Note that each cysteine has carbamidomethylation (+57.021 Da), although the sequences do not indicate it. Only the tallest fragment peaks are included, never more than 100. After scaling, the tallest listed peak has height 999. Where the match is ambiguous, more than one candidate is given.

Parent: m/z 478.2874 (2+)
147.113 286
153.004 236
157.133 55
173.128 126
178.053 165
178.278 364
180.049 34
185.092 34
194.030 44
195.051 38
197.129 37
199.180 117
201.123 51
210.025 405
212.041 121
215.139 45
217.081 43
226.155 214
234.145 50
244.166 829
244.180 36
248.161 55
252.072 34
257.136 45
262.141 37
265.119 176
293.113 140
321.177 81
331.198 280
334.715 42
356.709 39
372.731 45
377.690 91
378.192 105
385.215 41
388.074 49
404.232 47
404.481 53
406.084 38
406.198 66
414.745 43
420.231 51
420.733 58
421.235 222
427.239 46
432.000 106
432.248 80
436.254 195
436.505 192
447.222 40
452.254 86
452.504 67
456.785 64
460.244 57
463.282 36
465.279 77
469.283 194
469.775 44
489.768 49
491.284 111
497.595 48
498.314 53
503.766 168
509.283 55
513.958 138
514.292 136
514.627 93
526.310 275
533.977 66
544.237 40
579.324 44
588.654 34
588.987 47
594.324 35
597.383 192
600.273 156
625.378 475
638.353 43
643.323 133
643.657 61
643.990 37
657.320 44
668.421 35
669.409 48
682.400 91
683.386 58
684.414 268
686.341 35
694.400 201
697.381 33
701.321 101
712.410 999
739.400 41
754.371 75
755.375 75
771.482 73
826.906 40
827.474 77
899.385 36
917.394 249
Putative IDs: unknown
Precursor neutral mass: 954.560 Da

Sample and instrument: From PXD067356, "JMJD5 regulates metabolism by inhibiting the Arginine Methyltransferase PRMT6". The study covers Homo sapiens and Mus musculus. The sample: genotype: JMJD5 catalytically dead mutant. The protease used was trypsin. Fragmentation by HCD; spectra measured on Orbitrap Fusion Lumos.